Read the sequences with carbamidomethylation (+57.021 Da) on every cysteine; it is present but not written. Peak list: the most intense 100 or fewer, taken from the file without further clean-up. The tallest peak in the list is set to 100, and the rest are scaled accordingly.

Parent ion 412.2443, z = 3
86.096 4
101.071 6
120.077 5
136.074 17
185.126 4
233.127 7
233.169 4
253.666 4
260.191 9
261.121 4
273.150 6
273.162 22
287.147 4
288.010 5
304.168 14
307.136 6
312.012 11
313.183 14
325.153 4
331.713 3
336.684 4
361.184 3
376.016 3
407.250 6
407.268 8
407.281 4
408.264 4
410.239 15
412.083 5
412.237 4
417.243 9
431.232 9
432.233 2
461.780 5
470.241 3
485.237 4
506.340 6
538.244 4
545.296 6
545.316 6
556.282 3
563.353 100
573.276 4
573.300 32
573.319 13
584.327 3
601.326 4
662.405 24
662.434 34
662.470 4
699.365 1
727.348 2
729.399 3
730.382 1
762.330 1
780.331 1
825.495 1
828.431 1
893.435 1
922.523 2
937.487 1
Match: LAQPYVGVFLK (0.99)
Modifications: none; Monoisotopic mass: 1233.7121 Da; Error: -0.9 ppm; Explained intensity: 56%; Bonds covered: 8 of 10; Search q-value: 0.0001; Protein match: Lon protease homolog, mitochondrial (LONP1, P36776); Organism: Homo sapiens; Observed mass: 1233.711 Da; Order taken from the database: L1-A2, L10-K11
Marked peaks: 563.353 (y5), 662.434 (y6), 573.300 (b5), 136.074 (immonium Y), 410.239 (b4), 313.183 (b3), 260.191 (y2), 407.268 (y3), 233.127 (int. PY-CO), 506.340 (y4), 101.071 (immonium Q), 461.780 (y8++), 86.096 (immonium L/I), 185.126 (b2), 253.666 (y4++), 261.121 (int. PY), 331.713 (y6++), 729.399 (b7), 556.282 (b5-NH3), 922.523 (y8), 825.495 (y7)

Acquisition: Species: Homo sapiens. iPSC (585A1) protein digest analysed without prefractionation on a 2-m monolithic silica C18 capillary column, TripleTOF 5600; searched with ProteinPilot, X!Tandem and Comet against UniProt/Swiss-Prot human, 1% FDR. Conditions of this sample: strain: 585A1 induced pluripotent stem cell line; material: cells. Digestion protease: trypsin. Acquired on TripleTOF 5600.